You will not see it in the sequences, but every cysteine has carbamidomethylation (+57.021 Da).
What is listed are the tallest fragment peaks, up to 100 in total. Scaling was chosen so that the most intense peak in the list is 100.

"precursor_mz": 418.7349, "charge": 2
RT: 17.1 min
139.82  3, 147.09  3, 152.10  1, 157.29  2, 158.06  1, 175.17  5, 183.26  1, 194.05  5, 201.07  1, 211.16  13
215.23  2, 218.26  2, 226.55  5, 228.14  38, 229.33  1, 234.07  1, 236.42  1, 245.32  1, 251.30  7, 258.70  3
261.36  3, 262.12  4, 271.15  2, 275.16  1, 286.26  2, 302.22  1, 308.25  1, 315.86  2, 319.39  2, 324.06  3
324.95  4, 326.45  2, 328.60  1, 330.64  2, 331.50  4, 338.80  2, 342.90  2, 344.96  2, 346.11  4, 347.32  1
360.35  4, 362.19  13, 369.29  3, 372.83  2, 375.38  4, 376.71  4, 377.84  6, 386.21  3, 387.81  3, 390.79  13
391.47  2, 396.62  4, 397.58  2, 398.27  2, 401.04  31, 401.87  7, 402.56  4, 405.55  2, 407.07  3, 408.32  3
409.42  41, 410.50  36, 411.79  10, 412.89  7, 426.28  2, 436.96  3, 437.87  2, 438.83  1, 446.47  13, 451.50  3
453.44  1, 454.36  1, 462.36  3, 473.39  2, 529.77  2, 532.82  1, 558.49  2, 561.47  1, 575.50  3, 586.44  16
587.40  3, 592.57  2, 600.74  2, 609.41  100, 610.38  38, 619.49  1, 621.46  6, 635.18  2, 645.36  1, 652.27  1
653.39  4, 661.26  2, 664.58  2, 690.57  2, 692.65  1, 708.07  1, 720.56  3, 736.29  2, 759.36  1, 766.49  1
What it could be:
* VQYALSR	80%
Precursor neutral mass: 835.455 Da
Fragment assignments: 609.41 [y5], 409.42 [p-H2O^2], 610.38 [y5 M+1], 228.14 [b2], 446.47 [y4], 211.16 [b2-NH3], 175.17 [y1], 375.38 [y3], 262.12 [y2], 462.36 [b4], 575.50 [b5]

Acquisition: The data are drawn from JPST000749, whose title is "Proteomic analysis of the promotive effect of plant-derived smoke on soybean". Sample details: organism: Glycine max (soybean). The peptides result from digestion with trypsin. The mass spectrometer used for acquisition was LTQ Orbitrap. Low-resolution MS/MS; allow 0.5 m/z on fragment masses.